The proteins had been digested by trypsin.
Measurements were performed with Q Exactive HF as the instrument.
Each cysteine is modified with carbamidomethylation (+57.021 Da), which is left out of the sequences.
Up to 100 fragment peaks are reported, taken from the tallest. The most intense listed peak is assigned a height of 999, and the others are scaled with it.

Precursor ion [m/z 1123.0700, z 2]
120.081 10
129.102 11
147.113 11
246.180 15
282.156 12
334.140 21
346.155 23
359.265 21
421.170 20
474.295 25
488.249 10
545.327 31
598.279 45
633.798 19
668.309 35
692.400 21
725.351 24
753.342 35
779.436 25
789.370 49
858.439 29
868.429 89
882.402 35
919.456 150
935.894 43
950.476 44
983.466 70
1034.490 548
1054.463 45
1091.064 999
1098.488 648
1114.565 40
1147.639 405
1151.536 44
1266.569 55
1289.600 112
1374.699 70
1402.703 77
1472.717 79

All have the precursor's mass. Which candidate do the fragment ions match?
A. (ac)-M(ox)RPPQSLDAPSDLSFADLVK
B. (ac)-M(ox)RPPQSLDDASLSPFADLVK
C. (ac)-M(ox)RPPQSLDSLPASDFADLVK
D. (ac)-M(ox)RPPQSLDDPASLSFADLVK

The answer is (ac)-M(ox)RPPQSLDDPASLSFADLVK, option D. Series b and y, matched ions: 13 for A, 13 for B, 11 for C and 17 for D.

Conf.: high, 99%
Peak identities:
147.113  y1
246.180  y2
359.265  y3
474.295  y4
545.327  y5
692.400  y6
779.436  y7
1147.639  y11
950.476  y18^2
346.155  b2
668.309  b5
868.429  b7
983.466  b8
1098.488  b9
598.279  b10^2
1266.569  b11
633.798  b11^2
129.102  y1-18
282.156  b2-64
1034.490  b9-64
1402.703  b13-64
725.351  b13-17^2
1091.064  parent-64^2
1114.565  parent-17^2
334.140  internal FAD
421.170  internal SFAD
120.081  F immonium